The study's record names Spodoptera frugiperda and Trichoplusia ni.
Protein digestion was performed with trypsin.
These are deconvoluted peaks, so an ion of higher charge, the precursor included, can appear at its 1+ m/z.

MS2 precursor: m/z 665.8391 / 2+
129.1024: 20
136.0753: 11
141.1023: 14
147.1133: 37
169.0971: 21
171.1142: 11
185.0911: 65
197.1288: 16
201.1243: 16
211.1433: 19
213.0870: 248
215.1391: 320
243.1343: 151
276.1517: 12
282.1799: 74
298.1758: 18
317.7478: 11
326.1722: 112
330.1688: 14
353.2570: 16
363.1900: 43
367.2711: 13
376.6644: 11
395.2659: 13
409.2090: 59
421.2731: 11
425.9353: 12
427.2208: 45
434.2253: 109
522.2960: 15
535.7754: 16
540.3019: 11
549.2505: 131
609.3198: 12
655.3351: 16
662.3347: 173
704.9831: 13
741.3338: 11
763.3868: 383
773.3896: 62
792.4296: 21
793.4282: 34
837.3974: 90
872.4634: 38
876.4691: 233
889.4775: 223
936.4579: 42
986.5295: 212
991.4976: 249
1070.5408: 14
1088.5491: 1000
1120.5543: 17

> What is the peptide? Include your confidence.
IEPDITIDASEK (prob. 0.99)

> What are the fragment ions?
y1-18 at 129.1024, y1 at 147.1133, int(PD-28) at 185.0911, int(PD) at 213.0870, a2 at 215.1391, b2 at 243.1343, y2 at 276.1517, int(PDI) at 326.1722, int(DIT) at 330.1688, y3 at 363.1900, int(PDIT) at 427.2208, y4 at 434.2253, y10-18^2 at 535.7754, int(PDITI) at 540.3019, y5 at 549.2505, int(PDITID) at 655.3351, y6 at 662.3347, y7 at 763.3868, y8 at 876.4691, y9 at 991.4976, y10-18 at 1070.5408, y10 at 1088.5491

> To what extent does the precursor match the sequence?
The theoretical value, m/z 665.8405, yields a relative error of -2.0 ppm.

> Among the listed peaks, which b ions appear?
b2.

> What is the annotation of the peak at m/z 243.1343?
The identity of the m/z 243.1343 peak is b2: the first 2 residues (IE), charge 1+.

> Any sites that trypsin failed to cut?
No site was missed.